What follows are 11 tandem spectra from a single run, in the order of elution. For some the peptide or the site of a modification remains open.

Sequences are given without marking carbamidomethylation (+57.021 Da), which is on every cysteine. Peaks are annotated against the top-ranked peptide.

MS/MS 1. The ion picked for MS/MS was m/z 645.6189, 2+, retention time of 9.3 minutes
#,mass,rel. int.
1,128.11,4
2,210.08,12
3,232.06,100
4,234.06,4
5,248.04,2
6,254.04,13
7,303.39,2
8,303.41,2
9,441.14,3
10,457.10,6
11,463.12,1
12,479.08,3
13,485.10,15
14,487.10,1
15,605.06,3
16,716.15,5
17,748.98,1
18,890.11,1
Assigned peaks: nothing assigned
Sequence: no confident match

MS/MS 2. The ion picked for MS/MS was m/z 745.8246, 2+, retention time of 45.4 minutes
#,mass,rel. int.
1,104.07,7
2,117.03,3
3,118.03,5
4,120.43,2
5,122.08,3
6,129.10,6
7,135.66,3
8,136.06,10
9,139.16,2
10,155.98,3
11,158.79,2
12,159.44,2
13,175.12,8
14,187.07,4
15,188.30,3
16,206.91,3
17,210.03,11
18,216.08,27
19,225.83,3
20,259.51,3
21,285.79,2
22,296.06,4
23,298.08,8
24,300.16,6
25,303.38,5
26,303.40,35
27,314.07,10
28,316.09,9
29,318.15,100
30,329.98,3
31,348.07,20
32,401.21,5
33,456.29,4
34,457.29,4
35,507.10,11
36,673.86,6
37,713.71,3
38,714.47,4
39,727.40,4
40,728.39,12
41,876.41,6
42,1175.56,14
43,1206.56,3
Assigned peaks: nothing assigned
Sequence: no peptide assigned

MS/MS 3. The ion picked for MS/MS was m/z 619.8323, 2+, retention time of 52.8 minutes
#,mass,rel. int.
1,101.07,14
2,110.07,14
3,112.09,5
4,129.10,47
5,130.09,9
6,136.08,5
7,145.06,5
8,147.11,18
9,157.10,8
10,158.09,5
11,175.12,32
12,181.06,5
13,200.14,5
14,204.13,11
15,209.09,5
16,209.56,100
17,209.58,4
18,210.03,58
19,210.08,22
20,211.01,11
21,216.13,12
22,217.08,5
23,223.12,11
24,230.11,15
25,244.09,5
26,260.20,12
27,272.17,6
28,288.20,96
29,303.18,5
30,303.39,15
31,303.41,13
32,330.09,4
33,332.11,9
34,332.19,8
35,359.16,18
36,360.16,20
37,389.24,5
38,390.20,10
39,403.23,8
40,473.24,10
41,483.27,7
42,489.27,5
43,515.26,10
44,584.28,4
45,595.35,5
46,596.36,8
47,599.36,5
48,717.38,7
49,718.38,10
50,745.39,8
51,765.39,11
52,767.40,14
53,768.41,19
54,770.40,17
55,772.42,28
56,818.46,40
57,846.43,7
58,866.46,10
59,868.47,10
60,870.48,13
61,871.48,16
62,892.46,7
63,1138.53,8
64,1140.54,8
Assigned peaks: nothing assigned
Sequence: no reliable match

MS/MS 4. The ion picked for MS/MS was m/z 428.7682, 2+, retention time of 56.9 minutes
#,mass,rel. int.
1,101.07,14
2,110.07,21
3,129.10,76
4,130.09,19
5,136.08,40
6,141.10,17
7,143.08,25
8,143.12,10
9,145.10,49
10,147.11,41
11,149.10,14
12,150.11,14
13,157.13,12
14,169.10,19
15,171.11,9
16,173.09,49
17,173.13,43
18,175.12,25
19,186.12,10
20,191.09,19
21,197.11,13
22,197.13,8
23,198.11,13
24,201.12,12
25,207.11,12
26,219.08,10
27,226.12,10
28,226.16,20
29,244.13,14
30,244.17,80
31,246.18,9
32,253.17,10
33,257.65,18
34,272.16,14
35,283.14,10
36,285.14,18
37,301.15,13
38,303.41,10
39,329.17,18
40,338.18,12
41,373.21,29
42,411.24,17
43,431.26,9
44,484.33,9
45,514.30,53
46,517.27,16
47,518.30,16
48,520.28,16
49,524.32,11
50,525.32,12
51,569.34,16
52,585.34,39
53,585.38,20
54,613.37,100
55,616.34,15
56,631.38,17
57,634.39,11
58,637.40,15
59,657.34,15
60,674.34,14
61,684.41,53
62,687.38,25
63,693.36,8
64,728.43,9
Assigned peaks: 147.11: y1 +K | 244.17: y2 +P | 728.43: y7 | 186.12: b2 +KG | 514.30: b5 +QSL | 257.65: b5^2 | 613.37: b6 +V | 129.10: y1-H2O | 130.09: y1-NH3 | 226.16: y2-H2O | 169.10: b2-NH3 | 585.38: a6 | 101.07: imm. Q
Sequence: KGQSLVPK
ID confidence: likely

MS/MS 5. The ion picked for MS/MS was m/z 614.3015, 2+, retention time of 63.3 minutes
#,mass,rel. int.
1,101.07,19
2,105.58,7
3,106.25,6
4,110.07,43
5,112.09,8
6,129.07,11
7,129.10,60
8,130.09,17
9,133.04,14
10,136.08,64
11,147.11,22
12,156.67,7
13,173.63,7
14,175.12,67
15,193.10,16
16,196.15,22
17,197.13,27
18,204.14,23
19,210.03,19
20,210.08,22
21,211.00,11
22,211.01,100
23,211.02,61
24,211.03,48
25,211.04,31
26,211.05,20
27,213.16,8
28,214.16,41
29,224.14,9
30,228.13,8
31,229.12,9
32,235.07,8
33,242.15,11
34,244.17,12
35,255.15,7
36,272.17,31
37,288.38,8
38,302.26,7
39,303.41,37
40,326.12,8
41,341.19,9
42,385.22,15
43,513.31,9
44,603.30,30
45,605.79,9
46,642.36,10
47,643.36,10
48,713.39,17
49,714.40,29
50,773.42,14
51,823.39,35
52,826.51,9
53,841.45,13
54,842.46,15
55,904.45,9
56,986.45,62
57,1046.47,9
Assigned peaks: 175.12: y1 +R | 603.30: y4 +YQH | 823.39: y6 +GY | 986.45: y7 +Y | 242.15: b2 +QI | 224.14: b2-H2O | 101.07: a1 | 214.16: a2 | 605.79: precursor-NH3^2 | 110.07: imm. H | 112.09: imm. R-NH3 | 136.08: imm. Y
Sequence: QIYGYYQHR
ID confidence: likely

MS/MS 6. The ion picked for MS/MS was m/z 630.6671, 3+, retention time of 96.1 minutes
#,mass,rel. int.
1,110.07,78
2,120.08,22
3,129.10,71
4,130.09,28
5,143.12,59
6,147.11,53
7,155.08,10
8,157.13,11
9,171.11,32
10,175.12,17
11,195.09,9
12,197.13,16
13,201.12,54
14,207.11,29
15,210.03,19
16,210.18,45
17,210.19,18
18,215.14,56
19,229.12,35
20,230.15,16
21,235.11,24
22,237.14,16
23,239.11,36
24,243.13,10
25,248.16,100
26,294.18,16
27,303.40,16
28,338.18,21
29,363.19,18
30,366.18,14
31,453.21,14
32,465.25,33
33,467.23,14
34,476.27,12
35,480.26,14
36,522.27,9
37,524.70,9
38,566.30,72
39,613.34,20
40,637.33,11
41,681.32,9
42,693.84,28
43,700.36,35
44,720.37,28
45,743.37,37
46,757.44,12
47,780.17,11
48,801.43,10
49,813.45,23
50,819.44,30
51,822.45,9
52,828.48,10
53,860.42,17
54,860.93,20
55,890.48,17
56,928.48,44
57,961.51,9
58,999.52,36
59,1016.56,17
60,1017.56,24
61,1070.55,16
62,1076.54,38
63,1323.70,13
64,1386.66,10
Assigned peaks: nothing assigned
Sequence: no peptide assigned
Seems to contain ions of: AVSFVGSDQAGKYIYER, 3+, precursor 630.65. Ions: 171.11: b2 | 175.12: y1 | 467.23: y3 | 743.37: y5 | 928.48: y7 | 999.52: y8 | 1386.66: y12

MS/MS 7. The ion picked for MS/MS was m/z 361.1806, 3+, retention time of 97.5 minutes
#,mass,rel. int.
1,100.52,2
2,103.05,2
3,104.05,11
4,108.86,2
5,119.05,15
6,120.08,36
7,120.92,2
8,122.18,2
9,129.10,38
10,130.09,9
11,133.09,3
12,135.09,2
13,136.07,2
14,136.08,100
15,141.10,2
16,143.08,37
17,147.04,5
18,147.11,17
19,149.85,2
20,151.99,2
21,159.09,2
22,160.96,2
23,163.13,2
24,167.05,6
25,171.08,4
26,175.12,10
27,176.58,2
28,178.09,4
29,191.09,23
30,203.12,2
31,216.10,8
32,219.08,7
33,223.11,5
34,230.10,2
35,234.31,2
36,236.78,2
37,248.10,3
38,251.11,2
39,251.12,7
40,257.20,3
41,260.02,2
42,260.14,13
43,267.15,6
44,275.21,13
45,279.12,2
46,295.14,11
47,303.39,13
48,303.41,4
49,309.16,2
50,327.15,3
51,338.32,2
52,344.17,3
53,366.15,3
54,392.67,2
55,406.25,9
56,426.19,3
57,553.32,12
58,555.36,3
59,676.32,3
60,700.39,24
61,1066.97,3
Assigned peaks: 147.11: y1 +K | 275.21: y2 +K | 406.25: y3 +M | 553.32: y4 +F | 700.39: y5 +F | 251.11: b2 +YS | 129.10: y1-H2O | 130.09: y1-NH3 | 257.20: y2-H2O | 223.11: a2 | 191.09: int(SM-CO) | 219.08: int(SM) | 251.12: int(MF-CO) | 260.14: int(MK) | 267.15: int(FF-CO) | 279.12: int(MF) | 295.14: int(FF) | 366.15: int(SMF) | 426.19: int(MFF) | 104.05: imm. M | 120.08: imm. F | 136.08: imm. Y
Sequence: YSMFFMKK
ID confidence: confident
Modifications: none
Mass error: +5.8 ppm
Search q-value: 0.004

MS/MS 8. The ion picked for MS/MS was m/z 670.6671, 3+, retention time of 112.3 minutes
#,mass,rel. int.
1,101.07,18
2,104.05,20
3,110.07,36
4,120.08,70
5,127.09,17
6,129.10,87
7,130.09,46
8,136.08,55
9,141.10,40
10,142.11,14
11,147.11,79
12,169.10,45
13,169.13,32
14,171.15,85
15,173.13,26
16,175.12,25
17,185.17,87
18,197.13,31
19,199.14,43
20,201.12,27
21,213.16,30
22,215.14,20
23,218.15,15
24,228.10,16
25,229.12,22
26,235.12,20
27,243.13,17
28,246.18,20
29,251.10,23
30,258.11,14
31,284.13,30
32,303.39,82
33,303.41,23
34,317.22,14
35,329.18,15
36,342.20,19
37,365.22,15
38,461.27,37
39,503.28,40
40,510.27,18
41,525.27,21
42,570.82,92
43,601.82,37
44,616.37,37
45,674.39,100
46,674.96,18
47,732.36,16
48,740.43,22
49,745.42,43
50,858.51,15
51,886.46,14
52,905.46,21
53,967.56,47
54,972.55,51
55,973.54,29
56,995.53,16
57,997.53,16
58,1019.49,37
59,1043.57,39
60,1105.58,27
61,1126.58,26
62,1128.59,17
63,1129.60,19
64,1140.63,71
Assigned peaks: nothing assigned
Sequence: unassigned

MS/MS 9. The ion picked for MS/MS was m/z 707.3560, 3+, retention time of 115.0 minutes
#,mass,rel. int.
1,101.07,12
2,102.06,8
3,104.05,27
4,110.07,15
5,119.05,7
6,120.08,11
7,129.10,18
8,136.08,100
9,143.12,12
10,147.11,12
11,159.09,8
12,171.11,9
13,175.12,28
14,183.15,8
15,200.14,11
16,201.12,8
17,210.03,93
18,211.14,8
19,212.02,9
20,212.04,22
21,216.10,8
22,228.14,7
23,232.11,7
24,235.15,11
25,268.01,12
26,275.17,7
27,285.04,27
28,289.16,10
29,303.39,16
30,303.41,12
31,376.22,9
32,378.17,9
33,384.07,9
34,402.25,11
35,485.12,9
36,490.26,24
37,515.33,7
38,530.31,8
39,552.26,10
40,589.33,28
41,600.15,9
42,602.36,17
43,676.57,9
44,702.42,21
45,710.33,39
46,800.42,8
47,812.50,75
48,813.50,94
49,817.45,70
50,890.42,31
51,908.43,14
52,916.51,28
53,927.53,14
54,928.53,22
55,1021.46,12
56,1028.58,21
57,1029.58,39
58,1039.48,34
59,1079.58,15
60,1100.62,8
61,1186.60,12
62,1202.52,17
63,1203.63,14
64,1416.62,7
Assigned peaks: nothing assigned
Sequence: no confident match

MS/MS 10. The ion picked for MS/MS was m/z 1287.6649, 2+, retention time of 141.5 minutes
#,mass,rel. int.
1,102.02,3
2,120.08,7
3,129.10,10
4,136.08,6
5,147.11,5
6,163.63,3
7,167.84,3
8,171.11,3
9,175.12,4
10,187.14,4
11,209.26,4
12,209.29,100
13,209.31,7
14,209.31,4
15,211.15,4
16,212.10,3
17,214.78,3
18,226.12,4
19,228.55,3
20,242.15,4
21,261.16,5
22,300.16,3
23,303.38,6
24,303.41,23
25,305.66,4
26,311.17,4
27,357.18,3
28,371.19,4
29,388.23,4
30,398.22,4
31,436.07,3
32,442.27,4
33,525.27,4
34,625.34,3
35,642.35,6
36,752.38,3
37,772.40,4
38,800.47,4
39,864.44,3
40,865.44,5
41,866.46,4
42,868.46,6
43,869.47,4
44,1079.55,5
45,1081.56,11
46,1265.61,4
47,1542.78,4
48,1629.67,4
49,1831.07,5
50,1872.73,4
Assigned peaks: nothing assigned
Sequence: unknown

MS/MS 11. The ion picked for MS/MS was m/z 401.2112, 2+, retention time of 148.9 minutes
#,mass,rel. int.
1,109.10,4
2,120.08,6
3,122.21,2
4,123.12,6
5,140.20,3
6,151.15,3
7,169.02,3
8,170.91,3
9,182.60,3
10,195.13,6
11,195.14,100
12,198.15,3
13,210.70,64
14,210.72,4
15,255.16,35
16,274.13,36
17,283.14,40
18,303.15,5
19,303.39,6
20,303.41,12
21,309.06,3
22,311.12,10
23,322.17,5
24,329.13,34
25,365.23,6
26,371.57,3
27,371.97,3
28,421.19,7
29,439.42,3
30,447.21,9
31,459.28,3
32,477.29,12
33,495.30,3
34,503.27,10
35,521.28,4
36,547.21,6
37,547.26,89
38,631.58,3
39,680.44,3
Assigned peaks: nothing assigned
Sequence: none found

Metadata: Species: Drosophila melanogaster. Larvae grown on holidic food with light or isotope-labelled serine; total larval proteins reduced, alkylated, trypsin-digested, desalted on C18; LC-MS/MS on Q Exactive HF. Digest: trypsin. These are HCD spectra.